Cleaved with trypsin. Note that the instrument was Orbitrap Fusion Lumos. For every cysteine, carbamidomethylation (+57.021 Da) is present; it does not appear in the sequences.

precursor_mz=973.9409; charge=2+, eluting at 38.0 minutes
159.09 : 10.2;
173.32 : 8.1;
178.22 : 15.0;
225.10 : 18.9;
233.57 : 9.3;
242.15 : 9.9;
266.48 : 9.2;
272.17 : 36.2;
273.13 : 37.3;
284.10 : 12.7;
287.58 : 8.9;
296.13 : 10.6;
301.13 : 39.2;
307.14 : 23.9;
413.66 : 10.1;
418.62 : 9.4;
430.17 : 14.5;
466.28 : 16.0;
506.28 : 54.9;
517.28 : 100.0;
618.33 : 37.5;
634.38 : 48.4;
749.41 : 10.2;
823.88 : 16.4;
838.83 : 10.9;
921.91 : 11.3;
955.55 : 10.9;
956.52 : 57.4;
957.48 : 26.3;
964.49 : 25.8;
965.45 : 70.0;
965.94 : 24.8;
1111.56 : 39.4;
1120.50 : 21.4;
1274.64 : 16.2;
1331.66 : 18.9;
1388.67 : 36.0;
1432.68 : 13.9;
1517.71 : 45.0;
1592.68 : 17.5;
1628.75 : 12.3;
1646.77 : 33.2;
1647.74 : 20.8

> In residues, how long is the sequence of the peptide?
The peptide is 16 residues long.

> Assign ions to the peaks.
y2 +PR	272.17
y4 +PH	506.28
y5 +K	634.38
y6 +D	749.41
y8 +NT	964.49
y9 +F	1111.56
y10 +Y	1274.64
y11 +G	1331.66
y12 +G	1388.67
y13 +E	1517.71
y14 +E	1646.77
y14^2	823.88
b2 +NW	301.13
b3 +E	430.17
y14-18	1628.75
b2-17	284.10
a2	273.13
imm. W	159.09

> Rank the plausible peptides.
NWEEGGYFNTDKPHPR
How sure: 0.99

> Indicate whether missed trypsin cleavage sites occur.
It has none.

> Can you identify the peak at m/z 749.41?
That peak, m/z 749.41, is y6: the last 6 residues (DKPHPR), charge 1+.

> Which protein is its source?
Fatty acid CoA ligase Acsl3 (ACSL3, O95573), residues 510 to 525.

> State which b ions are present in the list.
b2 and b3.